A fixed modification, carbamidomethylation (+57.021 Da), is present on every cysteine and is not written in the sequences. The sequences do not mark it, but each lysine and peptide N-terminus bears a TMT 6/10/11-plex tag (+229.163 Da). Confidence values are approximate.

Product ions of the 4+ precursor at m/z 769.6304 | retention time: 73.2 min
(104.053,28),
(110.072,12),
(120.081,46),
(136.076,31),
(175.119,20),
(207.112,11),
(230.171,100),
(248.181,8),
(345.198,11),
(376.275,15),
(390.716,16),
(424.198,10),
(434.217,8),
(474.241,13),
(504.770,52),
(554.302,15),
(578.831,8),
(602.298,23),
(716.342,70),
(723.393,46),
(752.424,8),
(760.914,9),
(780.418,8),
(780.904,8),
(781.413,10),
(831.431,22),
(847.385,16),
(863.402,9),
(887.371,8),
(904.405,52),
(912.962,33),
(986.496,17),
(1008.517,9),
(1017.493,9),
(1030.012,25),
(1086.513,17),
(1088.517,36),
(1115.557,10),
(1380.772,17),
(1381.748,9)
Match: DEQNMGLSFYTDKPQATQEQMR, confident, 99%
Precursor error: +2.7 ppm | Intensity explained: 74% | Precursor neutral mass: 3074.492 Da
Peak annotations:
104.053: imm(M)
120.081: imm(F)
136.076: imm(Y)
175.119: y1
230.171: tag ion
345.198: b1
434.217: y3
474.241: b2
602.298: b3
716.342: b4
723.393: y10^2
780.904: y11^2
831.431: y12^2
847.385: b5
863.402: y7
887.371: b6-NH3
904.405: b6
912.962: y13^2
986.496: y14^2
1017.493: b7
1030.012: y15^2
1086.513: b8-H2O
1088.517: y9

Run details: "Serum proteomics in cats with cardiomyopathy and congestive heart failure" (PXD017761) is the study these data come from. Sample organism: Felis catus. Conditions of this sample: material: serum. Digest: trypsin. Acquisition instrument: Q Exactive.